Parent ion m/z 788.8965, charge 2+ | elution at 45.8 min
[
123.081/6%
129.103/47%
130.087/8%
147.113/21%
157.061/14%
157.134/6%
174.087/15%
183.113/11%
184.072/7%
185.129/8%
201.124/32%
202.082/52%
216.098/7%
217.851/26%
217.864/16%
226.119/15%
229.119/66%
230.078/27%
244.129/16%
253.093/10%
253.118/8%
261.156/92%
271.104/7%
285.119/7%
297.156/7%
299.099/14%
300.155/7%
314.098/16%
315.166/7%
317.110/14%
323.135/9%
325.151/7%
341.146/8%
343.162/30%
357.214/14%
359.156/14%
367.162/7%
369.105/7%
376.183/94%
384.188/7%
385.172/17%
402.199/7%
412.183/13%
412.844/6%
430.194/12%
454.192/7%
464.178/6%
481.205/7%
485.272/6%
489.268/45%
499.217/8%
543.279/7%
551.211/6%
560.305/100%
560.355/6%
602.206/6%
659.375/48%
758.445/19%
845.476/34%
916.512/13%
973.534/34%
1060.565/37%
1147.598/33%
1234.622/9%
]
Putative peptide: LDNSSSGASVVAIDNK
Posterior probability: 0.99
Modified residues: none; Formula: C64H109N19O27; Monoisotopic mass: 1575.7740 Da; Mass error: +2.8 ppm; Explained intensity: 81%; Bonds covered: 14 of 15; Protein: Isoform 2 of TSC22 domain family protein 1 (TSC22D1, Q15714-2); Residues: 39-54; Organism: Homo sapiens; Measured neutral mass: 1575.778 Da; Stretches of unproven order: L1-D2
Fragment assignments: y1 at 147.11, y2 at 261.16, y3 at 376.18, y4 at 489.27, y5 at 560.31, y6 at 659.38, y7 at 758.45, y8 at 845.48, y9 at 916.51, y10 at 973.53, y11 at 1060.57, y12 at 1147.60, y13 at 1234.62, b2 at 229.12, b3 at 343.16, b4 at 430.19, y1-H2O at 129.10, y1-NH3 at 130.09, y2-NH3 at 244.13, y3-NH3 at 359.16, y5-NH3 at 543.28, b3-H2O at 325.15, b4-H2O at 412.18, b5-H2O at 499.22, a2 at 201.12, a3 at 315.17, a4 at 402.20, int(AI-CO) at 157.13, int(NS-CO) at 174.09, int(NS-H2O) at 184.07, int(AI) at 185.13, int(NS) at 202.08, int(SGA) at 216.10, int(DN) at 230.08, int(DNS-H2O) at 299.10, int(AID) at 300.16, int(DNS) at 317.11, int(ASVV) at 357.21

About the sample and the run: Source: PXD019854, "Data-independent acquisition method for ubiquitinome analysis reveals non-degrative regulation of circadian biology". Species of origin: Homo sapiens. Conditions of this sample: strain: U2OS; material: cells; treatment: MG132 (proteasome inhibitor); dose: 10 µM; time: 4 h; medium: DMEM with 10% fetal bovine serum; extract: diGly (K-ε-GG) antibody enrichment; fraction: pool P1. The protein sample was treated with trypsin for digestion. Instrument: Q Exactive, HCD.